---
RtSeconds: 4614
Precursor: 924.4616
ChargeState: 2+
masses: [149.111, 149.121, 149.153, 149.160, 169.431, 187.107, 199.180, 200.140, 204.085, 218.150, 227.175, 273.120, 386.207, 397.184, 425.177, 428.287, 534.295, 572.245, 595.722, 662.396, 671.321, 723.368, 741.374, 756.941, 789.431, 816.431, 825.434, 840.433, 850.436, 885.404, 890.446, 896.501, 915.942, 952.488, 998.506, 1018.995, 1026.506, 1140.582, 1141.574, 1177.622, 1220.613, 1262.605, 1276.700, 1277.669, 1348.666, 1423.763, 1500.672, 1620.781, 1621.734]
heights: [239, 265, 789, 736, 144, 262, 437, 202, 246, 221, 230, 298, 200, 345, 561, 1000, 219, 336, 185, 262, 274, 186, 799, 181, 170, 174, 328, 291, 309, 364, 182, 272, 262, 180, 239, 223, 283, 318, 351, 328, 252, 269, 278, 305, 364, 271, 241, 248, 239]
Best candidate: TDAHFVDVIKEDSLMK, probable
Mods: none
Molecular formula: C81H130N20O27S
Error: -2.6 ppm
Matched intensity: 24%
Bond coverage: 6 of 15
Source protein: Adenylate cyclase type 9 (ADCY9, O60503)
Position in protein: 724-739
Protein's organism: Homo sapiens
Residues whose order the peaks leave open: T1-D2, A3-H4, D7-V8, K10-K16
Assignments: y7 (850.436) | y10 (1177.622) | y11 (1276.700) | y12 (1423.763) | y14(2+) (816.431) | b4 (425.177) | b5 (572.245) | b6 (671.321) | b8 (885.404) | b9 (998.506) | a4 (397.184) | prec-NH3(2+) (915.942)

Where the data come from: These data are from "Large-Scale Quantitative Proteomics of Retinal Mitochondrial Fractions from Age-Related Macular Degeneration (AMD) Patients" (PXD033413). The sample derives from Homo sapiens. The digesting enzyme was trypsin. Data were collected on Orbitrap Fusion Lumos.